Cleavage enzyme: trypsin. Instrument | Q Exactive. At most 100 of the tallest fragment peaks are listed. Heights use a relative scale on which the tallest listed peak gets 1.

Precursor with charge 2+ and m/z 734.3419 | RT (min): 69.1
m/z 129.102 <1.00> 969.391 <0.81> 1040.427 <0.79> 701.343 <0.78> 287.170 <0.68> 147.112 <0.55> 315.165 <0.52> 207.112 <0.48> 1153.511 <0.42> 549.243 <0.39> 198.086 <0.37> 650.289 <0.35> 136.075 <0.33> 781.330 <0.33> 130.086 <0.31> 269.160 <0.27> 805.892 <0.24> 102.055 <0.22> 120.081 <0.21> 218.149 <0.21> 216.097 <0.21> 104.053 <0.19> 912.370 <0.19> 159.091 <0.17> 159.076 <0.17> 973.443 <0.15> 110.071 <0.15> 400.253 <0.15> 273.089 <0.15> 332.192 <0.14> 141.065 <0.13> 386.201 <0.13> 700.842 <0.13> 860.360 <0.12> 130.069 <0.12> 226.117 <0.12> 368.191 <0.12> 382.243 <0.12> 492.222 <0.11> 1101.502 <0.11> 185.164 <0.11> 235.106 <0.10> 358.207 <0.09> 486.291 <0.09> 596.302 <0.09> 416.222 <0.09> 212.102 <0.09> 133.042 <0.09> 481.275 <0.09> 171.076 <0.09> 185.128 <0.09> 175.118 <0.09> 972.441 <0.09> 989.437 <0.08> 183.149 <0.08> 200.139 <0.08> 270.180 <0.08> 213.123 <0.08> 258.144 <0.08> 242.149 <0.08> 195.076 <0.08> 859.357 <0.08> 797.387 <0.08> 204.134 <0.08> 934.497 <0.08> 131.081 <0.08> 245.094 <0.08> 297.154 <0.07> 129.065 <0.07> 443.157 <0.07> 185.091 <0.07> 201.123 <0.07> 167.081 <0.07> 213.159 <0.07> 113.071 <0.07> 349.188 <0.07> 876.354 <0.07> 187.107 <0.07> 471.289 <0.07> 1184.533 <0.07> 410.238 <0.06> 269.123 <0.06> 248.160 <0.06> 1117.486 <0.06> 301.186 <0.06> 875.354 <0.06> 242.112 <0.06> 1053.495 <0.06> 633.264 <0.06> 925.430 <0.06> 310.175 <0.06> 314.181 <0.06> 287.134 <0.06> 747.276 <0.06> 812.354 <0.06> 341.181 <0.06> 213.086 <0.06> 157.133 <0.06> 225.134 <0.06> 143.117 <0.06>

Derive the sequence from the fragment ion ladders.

Precursor record: m/z 734.3419 | charge 2+ | neutral mass 1466.669 Da.

Stepping through the y ions from the C-terminus, beginning from water plus a proton (19.018):
y1 147.112: +128.094 = K
y2 204.134: +57.022 = G
y3 332.192: +128.058 = Q
y4 492.222: +160.030 = C(+57.02)
y5 549.243: +57.021 = G
y6 650.289: +101.046 = T
y7 781.330: +131.041 = M
y8 912.370: +131.040 = M
y9 969.391: +57.021 = G
y10 1040.427: +71.036 = A
y11 1153.511: +113.084 = L/I
Step from the final y ion to the whole peptide (MH+): 314.17 = a gap (could be K + W, in either order)

Series: b; read from: N-terminus; start: a proton (1.007):
b2 159.076: +158.069 = a gap (could be A + S, or G + T, in either order)
b3 216.097: +57.021 = G
b4 315.165: +99.068 = V

That gives <158.069>GVLAGMMTGC(cam)QGK; these steps do not settle the rest. Each L may be isoleucine.

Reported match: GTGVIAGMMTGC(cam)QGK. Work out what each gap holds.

158.069 Da is GT, whose residues add up to 158.069.
Peptide mass: 1466.668 Da (calculated).

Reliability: near certain, 99%
Assigned peaks: 147.112 y1 | 204.134 y2 | 332.192 y3 | 492.222 y4 | 549.243 y5 | 650.289 y6 | 781.330 y7 | 912.370 y8 | 969.391 y9 | 1040.427 y10 | 1153.511 y11 | 159.076 b2 | 216.097 b3 | 315.165 b4 | 129.102 y1-18 | 130.086 y1-17 | 187.107 y2-17 | 314.181 y3-18 | 633.264 y6-17 | 141.065 b2-18 | 198.086 b3-18 | 297.154 b4-18 | 410.238 b5-18 | 481.275 b6-18 | 131.081 a2 | 287.170 a4 | 242.149 internal IAG | 258.144 internal TGV | 270.180 internal GVI | 104.053 imm(M) | 133.042 imm(C(cam))